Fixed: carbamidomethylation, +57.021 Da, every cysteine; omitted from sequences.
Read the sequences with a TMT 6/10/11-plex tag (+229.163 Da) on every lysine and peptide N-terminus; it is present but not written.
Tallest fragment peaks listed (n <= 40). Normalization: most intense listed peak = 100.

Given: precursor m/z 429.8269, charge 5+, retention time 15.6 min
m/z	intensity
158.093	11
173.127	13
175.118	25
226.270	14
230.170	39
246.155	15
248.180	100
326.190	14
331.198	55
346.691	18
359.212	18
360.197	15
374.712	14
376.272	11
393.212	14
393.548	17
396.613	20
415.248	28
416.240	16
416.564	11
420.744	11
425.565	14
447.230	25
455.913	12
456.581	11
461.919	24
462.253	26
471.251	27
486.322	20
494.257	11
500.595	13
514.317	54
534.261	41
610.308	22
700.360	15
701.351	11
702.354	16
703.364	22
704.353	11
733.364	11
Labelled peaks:
y(1)	175.118
y(2)	246.155
y(3)	360.197
y(4)	447.230
y(5)	534.261
y(13)++	704.353
b(3)	415.248
b(4)	514.317
b(5)++	326.190
b(10)+++	393.212
b(11)+++	425.565
b(12)+++	471.251
y(1)-NH3	158.093
a(4)	486.322
cleaved tag	230.170
b(10)+++ isotope	393.548
Rank 1: GAGVHSGERPPHSLSSNAR
Assignment confidence: 99%
PTMs: only the fixed ones | Chemical formula: C86[13C]4H146N31[15N]O29 | Mass error: -2.6 ppm | Explained intensity: 43% | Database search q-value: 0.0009 | Neutral mass: 2144.098 Da | Residues the ladder does not order: G1-G3, G7-P10, S13-L14

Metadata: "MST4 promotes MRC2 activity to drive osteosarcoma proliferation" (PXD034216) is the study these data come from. Sample source (organism): Homo sapiens. Proteolysis: trypsin. Acquired on Orbitrap Fusion with HCD.